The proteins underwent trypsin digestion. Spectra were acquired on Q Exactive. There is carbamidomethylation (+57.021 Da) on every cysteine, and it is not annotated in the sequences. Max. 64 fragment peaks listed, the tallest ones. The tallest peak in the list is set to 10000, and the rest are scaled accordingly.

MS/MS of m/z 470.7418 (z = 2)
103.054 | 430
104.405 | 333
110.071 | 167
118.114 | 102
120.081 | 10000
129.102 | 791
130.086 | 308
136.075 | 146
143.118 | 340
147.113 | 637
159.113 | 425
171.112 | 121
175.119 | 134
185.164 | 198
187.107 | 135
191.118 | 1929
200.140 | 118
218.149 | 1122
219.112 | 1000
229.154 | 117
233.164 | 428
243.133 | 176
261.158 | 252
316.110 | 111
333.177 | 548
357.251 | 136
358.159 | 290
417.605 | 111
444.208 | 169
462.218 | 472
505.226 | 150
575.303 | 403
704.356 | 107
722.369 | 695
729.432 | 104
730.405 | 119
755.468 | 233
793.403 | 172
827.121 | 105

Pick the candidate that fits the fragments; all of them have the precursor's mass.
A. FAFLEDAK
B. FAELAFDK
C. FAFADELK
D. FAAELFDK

The answer is A. Per candidate, the matched b and y ions number 8 for A, 4 for B, 5 for C and 4 for D.

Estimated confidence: confident, 99%
Fragment matches: y(1) at 147.113, y(2) at 218.149, y(3) at 333.177, y(4) at 462.218, y(5) at 575.303, y(6) at 722.369, y(7) at 793.403, b(2) at 219.112, y(1)-H2O at 129.102, y(1)-NH3 at 130.086, y(2)-H2O at 200.140, y(4)-H2O at 444.208, y(6)-H2O at 704.356, a(2) at 191.118, int(FL-CO) at 233.164, int(LE) at 243.133, int(FL) at 261.158, int(EDA) at 316.110, int(LED) at 358.159, int(FLED) at 505.226, imm F at 120.081